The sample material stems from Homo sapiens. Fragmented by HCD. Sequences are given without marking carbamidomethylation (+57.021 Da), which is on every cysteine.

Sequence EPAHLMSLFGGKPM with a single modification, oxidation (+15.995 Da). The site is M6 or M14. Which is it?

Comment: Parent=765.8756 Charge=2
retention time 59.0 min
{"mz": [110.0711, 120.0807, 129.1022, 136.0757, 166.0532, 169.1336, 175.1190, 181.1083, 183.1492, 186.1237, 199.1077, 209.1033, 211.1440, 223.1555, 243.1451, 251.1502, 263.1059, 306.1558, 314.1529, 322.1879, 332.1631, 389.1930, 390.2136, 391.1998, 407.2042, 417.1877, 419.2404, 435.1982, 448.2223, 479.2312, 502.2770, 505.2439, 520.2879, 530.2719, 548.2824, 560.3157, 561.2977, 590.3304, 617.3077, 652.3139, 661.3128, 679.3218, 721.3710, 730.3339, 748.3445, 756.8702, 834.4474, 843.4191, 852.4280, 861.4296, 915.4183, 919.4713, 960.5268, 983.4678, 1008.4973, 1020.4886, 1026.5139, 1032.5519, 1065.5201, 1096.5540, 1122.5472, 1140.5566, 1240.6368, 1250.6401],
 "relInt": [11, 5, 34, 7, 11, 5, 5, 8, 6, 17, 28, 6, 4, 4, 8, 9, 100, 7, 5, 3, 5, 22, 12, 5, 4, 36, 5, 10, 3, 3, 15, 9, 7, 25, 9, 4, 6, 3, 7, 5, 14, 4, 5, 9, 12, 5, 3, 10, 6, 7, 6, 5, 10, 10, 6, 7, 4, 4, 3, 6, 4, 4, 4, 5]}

The site is M14, and the peptide is written EPAHLMSLFGGKPM(ox). The site that agrees with y1 at 166.0532, y2 at 263.1059 and y5 at 505.2439 is M14 and not M6.

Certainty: secure, 99%
Peak identities:
m/z 166.05: y1
m/z 263.11: y2
m/z 391.20: y3
m/z 448.22: y4
m/z 505.24: y5
m/z 652.31: y6
m/z 852.43: y8
m/z 983.47: y9
m/z 1096.55: y10
m/z 617.31: y11++
m/z 435.20: b4
m/z 548.28: b5
m/z 679.32: b6
m/z 1026.51: b9
m/z 1140.56: b11
m/z 919.47: y9-CH4SO
m/z 1032.55: y10-CH4SO
m/z 417.19: b4-H2O
m/z 530.27: b5-H2O
m/z 661.31: b6-H2O
m/z 748.34: b7-H2O
m/z 861.43: b8-H2O
m/z 1008.50: b9-H2O
m/z 1065.52: b10-H2O
m/z 1122.55: b11-H2O
m/z 1250.64: b12-H2O
m/z 199.11: a2
m/z 407.20: a4
m/z 520.29: a5
m/z 756.87: precursor-H2O++
m/z 181.11: int(AH-CO)
m/z 186.12: int(GK)
m/z 209.10: int(AH)
m/z 223.16: int(HL-CO)
m/z 243.15: int(GGK)
m/z 251.15: int(HL)
m/z 306.16: int(PAH)
m/z 314.15: int(LMS-H2O)
m/z 322.19: int(AHL)
m/z 332.16: int(LMS)
m/z 390.21: int(FGGK)
m/z 419.24: int(PAHL)
m/z 479.23: int(MSLF)
m/z 110.07: imm(H)
m/z 120.08: imm(F)